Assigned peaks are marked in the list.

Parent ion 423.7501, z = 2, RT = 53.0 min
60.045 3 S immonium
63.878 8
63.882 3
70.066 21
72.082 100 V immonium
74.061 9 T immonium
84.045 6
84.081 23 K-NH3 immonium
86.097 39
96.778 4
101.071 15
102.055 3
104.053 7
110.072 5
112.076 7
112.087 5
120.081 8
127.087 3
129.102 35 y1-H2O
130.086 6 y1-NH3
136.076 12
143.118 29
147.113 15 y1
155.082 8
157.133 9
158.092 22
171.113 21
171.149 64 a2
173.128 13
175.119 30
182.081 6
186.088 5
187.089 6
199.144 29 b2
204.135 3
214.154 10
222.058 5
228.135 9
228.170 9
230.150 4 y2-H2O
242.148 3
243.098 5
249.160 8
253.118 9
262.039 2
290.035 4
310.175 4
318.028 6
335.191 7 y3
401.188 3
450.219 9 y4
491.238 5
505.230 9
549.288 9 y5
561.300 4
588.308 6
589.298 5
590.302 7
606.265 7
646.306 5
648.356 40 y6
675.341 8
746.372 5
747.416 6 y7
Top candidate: VVVVDSTK - very strong
Elemental formula: C37H67N9O13
Calculated mass: 845.4858 Da
Intensity explained: 45%
Backbone bonds with an ion: 6 of 7
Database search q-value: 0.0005
Residues the ladder does not order: S6-T7

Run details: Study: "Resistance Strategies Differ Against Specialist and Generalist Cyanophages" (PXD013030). Conditions of this sample: organism: Synechococcus; treatment: cyanophage infection. The protein sample was treated with trypsin for digestion. Acquired on Q Exactive with HCD.